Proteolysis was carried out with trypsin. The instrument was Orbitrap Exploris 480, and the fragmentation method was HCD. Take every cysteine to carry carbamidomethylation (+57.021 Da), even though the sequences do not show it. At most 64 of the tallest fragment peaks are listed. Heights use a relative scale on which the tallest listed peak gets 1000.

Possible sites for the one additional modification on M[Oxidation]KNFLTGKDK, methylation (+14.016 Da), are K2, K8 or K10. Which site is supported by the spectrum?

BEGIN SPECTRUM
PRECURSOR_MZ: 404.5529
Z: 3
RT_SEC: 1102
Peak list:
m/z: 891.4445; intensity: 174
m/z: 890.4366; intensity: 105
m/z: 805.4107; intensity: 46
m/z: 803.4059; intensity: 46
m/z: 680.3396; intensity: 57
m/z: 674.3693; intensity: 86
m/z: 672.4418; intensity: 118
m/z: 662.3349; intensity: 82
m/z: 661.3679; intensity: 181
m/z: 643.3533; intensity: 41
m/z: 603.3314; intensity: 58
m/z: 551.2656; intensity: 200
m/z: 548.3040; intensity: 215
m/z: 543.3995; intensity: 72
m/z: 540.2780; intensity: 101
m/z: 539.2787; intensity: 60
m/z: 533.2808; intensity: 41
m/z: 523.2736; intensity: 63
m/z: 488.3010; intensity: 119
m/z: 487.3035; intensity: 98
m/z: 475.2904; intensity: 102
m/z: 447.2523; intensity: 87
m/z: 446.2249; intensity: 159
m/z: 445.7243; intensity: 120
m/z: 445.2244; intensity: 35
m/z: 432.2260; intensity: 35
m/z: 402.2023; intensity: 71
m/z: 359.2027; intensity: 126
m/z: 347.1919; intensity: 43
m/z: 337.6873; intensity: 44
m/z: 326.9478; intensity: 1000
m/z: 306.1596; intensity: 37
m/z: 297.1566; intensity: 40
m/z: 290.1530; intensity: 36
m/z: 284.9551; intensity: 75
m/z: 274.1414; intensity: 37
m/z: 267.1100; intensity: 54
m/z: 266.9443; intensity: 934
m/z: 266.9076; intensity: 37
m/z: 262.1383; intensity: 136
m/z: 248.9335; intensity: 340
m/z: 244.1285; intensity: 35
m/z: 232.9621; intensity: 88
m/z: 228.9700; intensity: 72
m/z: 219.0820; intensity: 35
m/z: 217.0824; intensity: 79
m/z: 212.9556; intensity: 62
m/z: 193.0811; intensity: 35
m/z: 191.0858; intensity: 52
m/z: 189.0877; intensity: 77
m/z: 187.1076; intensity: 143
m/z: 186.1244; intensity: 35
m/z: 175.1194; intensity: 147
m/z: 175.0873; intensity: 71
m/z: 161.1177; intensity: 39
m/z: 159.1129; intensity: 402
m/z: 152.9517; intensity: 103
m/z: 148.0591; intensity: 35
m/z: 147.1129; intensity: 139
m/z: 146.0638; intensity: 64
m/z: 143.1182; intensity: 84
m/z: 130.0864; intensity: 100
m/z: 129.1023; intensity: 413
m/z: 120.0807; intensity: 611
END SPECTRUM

y4 at 447.2523, y5 at 548.3040 and b4 at 551.2656: consistent with K2, not with K8. Looking at y1 at 147.1129, y5 at 548.3040 and b4 at 551.2656, the match is with K2, not with K10. It sits on K2: M[Oxidation]K[Methyl]NFLTGKDK.

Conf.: strong, 90%
Peak labels:
  147.1129 y1
  262.1383 y2
  447.2523 y4
  548.3040 y5
  290.1530 b2
  551.2656 b4
  129.1023 y1-H2O
  130.0864 y1-NH3
  244.1285 y2-H2O
  187.1076 y3-NH3++
  523.2736 a4
  120.0807 immonium F